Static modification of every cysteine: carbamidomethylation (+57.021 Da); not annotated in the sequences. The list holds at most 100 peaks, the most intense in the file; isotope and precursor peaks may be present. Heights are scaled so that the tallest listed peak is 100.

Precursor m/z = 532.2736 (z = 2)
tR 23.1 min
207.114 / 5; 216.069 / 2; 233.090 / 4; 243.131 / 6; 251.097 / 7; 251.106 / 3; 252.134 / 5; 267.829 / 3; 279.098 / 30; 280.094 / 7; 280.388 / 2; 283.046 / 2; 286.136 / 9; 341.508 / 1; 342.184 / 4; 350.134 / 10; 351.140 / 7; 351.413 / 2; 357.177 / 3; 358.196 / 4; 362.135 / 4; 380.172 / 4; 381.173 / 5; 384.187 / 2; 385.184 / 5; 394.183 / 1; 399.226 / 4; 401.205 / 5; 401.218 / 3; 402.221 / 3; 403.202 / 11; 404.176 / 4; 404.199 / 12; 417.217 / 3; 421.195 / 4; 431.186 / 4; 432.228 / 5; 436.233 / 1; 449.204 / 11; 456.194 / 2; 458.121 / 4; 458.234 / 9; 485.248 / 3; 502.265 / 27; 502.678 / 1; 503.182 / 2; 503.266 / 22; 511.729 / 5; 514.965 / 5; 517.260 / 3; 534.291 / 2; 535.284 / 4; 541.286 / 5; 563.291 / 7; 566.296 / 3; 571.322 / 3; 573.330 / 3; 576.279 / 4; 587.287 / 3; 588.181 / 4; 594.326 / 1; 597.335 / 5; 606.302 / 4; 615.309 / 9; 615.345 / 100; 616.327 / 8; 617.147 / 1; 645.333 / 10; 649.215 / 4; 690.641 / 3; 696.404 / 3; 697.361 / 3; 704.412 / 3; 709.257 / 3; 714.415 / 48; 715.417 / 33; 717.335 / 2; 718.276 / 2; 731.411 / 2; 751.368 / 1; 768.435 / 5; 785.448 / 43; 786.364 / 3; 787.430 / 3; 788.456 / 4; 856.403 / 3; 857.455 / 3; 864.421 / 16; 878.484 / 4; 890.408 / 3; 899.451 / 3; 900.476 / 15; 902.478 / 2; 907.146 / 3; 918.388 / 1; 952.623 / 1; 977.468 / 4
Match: YDAVITPER
Reliability: 0.99
Mods: none | Precursor mass error: -1.8 ppm | Cleavages seen: 6 of 8 | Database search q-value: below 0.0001 | From protein: Glycerophosphotransferase-related protein (CCNA_01225, A0A0H3C7F6) | Protein positions: 97-105 | Taxon: Caulobacter vibrioides
Fragment ions:
| m/z | ion |
|---|---|
| 401.218 | y3 |
| 502.265 | y4 |
| 615.345 | y5 |
| 714.415 | y6 |
| 785.448 | y7 |
| 900.476 | y8 |
| 279.098 | b2 |
| 350.134 | b3 |
| 449.204 | b4 |
| 384.187 | y3-17 |
| 597.335 | y5-18 |
| 696.404 | y6-18 |
| 768.435 | y7-17 |
| 431.186 | b4-18 |
| 645.333 | b6-18 |
| 251.106 | a2 |
| 399.226 | int(DAVI) |
| 715.417 | y6 13C |

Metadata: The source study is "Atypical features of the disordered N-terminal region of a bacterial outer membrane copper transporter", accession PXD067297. The sample comes from Caulobacter vibrioides NA1000. Sample details: strain: NA1000; medium: PYE. Digestion of the proteins employed trypsin. Spectra from timsTOF Pro.